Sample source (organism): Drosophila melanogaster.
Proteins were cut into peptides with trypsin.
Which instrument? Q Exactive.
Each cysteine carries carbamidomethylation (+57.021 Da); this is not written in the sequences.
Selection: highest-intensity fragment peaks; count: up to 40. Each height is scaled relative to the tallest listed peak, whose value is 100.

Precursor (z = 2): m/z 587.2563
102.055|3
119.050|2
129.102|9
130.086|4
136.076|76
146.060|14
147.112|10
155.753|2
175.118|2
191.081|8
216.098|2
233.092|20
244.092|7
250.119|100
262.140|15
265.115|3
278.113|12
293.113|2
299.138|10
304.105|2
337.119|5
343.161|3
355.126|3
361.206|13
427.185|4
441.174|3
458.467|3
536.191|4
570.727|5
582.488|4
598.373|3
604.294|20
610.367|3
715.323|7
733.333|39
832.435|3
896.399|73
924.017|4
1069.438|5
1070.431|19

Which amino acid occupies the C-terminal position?
K (lysine).

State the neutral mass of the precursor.
(m/z − 1.00728) × 2 = 1172.498 Da.

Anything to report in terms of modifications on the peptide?
No, none to report.

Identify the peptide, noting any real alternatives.
NYYENEVDK (99%)

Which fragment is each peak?
147.112 [y1]; 262.140 [y2]; 361.206 [y3]; 604.294 [y5]; 733.333 [y6]; 896.399 [y7]; 278.113 [b2]; 441.174 [b3]; 129.102 [y1-18]; 130.086 [y1-17]; 715.323 [y6-18]; 250.119 [a2]; 216.098 [int(EN-28)]; 244.092 [int(EN)]; 265.115 [int(YE-28)]; 293.113 [int(YE)]; 343.161 [int(NEV)]; 102.055 [E immonium]; 136.076 [Y immonium]

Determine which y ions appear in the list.
y1, y2, y3, y5, y6 and y7.

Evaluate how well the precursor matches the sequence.
theoretical_mz=587.2566; error=-0.5 ppm.

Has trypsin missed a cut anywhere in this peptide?
The peptide contains none.

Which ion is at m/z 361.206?
m/z 361.206 = y3; the last 3 residues (VDK), charge 1+.